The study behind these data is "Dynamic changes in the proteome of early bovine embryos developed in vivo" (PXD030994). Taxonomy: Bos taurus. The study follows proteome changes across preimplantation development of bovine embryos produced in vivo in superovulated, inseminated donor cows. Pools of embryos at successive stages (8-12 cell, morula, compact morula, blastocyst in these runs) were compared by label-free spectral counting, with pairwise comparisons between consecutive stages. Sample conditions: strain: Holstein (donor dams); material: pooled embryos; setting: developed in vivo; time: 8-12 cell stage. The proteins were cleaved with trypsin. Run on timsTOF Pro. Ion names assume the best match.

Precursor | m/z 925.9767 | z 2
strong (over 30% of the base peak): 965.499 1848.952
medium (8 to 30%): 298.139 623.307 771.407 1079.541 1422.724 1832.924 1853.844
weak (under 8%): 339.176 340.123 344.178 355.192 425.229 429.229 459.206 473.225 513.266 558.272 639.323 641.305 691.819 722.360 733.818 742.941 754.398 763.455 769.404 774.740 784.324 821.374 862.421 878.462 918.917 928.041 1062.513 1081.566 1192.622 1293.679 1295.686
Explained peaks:
878.462 → y7
965.499 → y8
1079.541 → y9
1192.622 → y10
1293.679 → y11
1422.724 → y12
429.229 → b4
558.272 → b5
1062.513 → y9-NH3
298.139 → b3-H2O
641.305 → b6-H2O
754.398 → b7-H2O
344.178 → internal LET
459.206 → internal SELE
Best match: VSELETLNSSFENLLR (fairly confident)
Chemical formula: C80H131N21O29
Intensity explained: 32%
Source protein: Centromere protein F (CENPF, A0AAA9SYD6)